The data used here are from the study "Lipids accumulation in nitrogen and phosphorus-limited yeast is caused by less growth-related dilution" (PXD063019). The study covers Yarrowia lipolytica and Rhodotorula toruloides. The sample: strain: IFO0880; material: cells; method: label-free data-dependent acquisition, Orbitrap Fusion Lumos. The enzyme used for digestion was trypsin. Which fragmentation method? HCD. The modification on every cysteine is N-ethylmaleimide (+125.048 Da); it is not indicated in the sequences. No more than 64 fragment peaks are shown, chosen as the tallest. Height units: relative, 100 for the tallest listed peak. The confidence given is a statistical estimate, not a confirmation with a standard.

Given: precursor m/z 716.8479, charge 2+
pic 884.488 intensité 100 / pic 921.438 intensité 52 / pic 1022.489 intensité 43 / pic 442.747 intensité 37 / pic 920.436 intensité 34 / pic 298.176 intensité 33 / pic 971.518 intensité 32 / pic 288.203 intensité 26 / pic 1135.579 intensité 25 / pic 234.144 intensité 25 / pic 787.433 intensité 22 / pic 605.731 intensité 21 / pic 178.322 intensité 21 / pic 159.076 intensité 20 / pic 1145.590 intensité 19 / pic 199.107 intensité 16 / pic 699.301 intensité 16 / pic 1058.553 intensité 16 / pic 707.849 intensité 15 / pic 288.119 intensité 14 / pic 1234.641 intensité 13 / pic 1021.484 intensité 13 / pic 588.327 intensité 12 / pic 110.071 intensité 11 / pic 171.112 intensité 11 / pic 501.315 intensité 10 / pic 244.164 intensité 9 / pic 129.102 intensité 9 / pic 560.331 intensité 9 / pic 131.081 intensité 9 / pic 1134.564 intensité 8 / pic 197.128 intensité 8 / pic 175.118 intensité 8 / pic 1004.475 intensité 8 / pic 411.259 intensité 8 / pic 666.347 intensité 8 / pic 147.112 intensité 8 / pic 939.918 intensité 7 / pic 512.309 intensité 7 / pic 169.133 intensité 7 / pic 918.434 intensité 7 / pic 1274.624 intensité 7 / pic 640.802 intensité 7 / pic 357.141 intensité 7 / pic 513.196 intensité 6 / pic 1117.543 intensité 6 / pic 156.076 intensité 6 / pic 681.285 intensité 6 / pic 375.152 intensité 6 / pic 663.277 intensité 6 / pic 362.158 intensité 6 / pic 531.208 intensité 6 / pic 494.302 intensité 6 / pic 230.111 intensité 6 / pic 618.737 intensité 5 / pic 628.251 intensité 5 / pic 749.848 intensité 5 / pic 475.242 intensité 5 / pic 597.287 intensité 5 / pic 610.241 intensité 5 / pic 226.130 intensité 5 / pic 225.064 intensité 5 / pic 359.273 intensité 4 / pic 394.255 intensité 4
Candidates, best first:
1. SAESSSPPSLSDIR: 99%
Modified residues: none
Chemical formula: C58H97N17O25
Monoisotopic mass: 1431.6842 Da
Mass error: -2.0 ppm
Bonds covered: 8 of 13
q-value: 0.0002
Organism: Rhodotorula toruloides
Neutral mass: 1431.681 Da
Order not fixed by the main ion series: S1-A2, P8-D12
Peaks accounted for:
- a2, 131.081
- b2, 159.076
- y1, 175.118
- b3, 288.119
- y2, 288.203
- int. PSL, 298.176
- b4-H2O, 357.141
- b4, 375.152
- y8++, 442.747
- b6-H2O, 531.208
- int. PPSLSD, 597.287
- b7-H2O, 628.251
- precursor-H2O++, 707.849
- y7, 787.433
- y8, 884.488
- y9, 971.518
- y10, 1058.553
- y11, 1145.590
- y12, 1274.624